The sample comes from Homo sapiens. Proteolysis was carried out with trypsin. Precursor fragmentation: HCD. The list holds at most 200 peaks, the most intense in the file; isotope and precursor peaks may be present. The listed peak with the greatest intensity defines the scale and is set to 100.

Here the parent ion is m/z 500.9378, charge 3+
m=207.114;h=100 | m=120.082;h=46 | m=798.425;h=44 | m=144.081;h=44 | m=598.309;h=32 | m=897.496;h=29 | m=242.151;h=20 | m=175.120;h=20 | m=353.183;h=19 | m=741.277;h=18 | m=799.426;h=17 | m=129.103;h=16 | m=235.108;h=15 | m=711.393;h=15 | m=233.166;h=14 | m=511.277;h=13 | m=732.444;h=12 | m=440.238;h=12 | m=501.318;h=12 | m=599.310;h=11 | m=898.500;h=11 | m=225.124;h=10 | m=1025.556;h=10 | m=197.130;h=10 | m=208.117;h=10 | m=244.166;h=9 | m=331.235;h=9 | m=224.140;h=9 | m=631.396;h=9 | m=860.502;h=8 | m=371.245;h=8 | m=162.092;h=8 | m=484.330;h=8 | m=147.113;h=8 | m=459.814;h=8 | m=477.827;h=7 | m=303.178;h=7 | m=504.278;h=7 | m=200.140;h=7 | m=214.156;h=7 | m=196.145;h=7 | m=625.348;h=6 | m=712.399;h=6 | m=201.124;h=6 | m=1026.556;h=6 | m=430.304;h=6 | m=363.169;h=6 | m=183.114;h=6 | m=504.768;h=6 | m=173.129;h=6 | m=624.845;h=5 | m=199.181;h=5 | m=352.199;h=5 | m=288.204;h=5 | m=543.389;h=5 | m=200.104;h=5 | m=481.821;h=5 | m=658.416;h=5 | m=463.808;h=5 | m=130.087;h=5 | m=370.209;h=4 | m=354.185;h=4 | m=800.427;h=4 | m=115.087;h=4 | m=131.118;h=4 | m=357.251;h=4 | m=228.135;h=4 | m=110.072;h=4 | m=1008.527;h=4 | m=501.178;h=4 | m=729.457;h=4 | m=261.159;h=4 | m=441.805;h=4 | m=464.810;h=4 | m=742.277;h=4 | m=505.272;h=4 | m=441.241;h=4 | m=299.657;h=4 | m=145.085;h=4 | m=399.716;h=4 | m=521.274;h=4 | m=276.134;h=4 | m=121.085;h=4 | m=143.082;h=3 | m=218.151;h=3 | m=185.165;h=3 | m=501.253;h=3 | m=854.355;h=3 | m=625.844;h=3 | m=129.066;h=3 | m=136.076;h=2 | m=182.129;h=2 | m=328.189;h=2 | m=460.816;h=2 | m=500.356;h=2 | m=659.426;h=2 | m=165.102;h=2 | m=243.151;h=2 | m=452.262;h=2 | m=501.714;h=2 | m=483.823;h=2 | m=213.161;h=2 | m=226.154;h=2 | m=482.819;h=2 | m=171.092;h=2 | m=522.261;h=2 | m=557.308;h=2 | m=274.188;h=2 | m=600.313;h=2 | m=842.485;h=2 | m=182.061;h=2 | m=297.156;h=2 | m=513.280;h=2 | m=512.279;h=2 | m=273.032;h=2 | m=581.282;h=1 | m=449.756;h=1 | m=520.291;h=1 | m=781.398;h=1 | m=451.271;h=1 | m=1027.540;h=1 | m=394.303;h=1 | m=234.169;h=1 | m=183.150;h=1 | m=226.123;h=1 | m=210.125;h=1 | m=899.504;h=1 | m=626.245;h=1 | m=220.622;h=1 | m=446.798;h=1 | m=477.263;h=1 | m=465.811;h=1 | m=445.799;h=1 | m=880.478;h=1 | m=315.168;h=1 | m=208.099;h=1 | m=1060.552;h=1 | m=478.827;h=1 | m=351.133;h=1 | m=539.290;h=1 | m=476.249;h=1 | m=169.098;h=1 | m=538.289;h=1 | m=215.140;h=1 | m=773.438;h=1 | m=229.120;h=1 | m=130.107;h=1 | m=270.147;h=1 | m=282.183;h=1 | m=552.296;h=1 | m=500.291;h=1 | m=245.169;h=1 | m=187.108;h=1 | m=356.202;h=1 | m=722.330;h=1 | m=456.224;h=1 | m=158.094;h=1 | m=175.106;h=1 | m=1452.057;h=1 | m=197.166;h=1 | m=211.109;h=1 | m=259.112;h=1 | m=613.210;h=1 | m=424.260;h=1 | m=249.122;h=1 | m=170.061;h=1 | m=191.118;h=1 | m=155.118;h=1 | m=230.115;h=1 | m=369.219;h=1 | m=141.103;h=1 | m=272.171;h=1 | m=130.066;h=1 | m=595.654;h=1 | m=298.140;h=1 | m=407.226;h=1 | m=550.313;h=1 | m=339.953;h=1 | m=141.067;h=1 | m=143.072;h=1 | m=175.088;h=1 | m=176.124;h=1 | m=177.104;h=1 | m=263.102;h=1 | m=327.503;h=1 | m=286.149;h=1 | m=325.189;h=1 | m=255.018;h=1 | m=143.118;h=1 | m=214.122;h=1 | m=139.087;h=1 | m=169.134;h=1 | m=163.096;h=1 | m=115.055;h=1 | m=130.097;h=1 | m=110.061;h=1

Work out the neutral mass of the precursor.
Evaluating 3 × (m/z − 1.00728) gives 1499.792 Da.

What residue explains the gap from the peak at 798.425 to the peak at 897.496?
For a gap of 99.071, the match is valine (V), with residue mass 99.068.

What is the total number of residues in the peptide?
Number of residues: 13.

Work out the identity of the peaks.
110.072 is immonium H | 120.082 is immonium F | 121.085 is immonium F iso1 | 158.094 is y1-17 | 169.098 is internal VS-18 | 173.129 is internal SL-28 | 175.120 is y1 | 176.124 is y1 iso1 | 183.114 is internal SL-18 | 187.108 is internal VS | 200.140 is internal QV-28 | 201.124 is internal SL | 207.114 is a2 | 208.117 is a2 iso1 | 214.156 is internal QL-28 | 220.622 is y3(2+) | 228.135 is internal QV | 235.108 is b2 | 242.151 is internal QL | 276.134 is internal FQ | 286.149 is y2-17 | 297.156 is internal QVS-18 | 299.657 is y5(2+) | 303.178 is y2 | 315.168 is internal QVS | 356.202 is y6(2+) | 363.169 is b3 | 370.209 is internal QLQ | 399.716 is y7(2+) | 440.238 is y3 | 441.241 is y3 iso1 | 476.249 is b4 | 504.278 is y9-18(2+) | 504.768 is y9-17(2+) | 505.272 is y9-17(2+) iso1 | 511.277 is y4 | 512.279 is y4 iso1 | 513.280 is y9(2+) | 581.282 is y5-17 | 598.309 is y5 | 599.310 is y5 iso1 | 600.313 is y5 iso2 | 624.845 is y11-18(2+) | 625.348 is y11-18(2+) iso1 | 625.844 is y11-18(2+) iso2 | 711.393 is y6 | 712.399 is y6 iso1 | 781.398 is y7-17 | 798.425 is y7 | 799.426 is y7 iso1 | 800.427 is y7 iso2 | 897.496 is y8 | 898.500 is y8 iso1 | 899.504 is y8 iso2 | 1008.527 is y9-17 | 1025.556 is y9 | 1026.556 is y9 iso1

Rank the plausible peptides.
SFQLQVSLSAHQR
Assignment confidence: firm
Likely interfering peptide: AAGATFLPVR, 2+, precursor 501.79. Ions: 143.082 is b2 | 200.104 is b3 | 274.188 is y2 | 371.245 is y3 | 484.330 is y4 | 631.396 is y5 | 732.444 is y6 | 860.502 is y8